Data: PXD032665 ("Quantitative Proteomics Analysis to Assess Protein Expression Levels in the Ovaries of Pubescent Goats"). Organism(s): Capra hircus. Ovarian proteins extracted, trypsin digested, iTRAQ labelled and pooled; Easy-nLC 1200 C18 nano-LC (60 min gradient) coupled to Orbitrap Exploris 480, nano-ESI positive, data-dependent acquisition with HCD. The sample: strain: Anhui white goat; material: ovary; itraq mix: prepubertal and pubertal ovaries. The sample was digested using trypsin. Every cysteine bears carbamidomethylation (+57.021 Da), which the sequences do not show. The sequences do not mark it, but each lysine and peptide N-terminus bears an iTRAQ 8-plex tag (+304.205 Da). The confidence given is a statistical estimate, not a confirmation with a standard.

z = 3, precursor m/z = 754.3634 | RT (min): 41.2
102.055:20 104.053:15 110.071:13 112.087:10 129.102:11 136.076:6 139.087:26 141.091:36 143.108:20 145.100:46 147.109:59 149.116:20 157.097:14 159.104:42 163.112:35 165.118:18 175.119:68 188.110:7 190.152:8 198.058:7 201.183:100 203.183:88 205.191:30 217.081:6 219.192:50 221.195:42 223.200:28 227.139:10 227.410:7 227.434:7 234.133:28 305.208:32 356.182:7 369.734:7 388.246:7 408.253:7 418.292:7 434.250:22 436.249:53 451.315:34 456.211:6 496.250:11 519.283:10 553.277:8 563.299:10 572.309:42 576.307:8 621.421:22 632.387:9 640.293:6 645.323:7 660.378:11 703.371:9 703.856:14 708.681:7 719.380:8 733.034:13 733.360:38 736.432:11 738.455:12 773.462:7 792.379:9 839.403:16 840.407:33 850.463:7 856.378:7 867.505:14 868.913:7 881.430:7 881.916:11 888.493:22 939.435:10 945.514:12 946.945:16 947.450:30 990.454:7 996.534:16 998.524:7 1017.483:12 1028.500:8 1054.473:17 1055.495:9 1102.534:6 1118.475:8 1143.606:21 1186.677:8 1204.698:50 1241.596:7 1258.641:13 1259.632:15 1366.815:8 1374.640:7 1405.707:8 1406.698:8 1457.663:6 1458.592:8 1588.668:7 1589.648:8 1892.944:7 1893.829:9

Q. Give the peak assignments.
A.
  175.119 y1
  738.455 y3
  369.734 y3^2
  867.505 y4
  434.250 y4^2
  996.534 y5
  1143.606 y6
  572.309 y6^2
  1258.641 y7
  1405.707 y8
  703.371 y8^2
  436.249 b1
  856.378 b5
  1118.475 b7
  850.463 y4-17
  563.299 y6-18^2
  1241.596 y7-17
  576.307 b3-64
  792.379 b5-64
  1054.473 b7-64
  408.253 a1
  733.034 precursor-64^3
  102.055 imm(E)
  104.053 imm(M)
  112.087 imm(R-17)

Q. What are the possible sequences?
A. MM(ox)GSEFDFEEMKR, confident, 98%

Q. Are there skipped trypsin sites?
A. 1, namely after K12.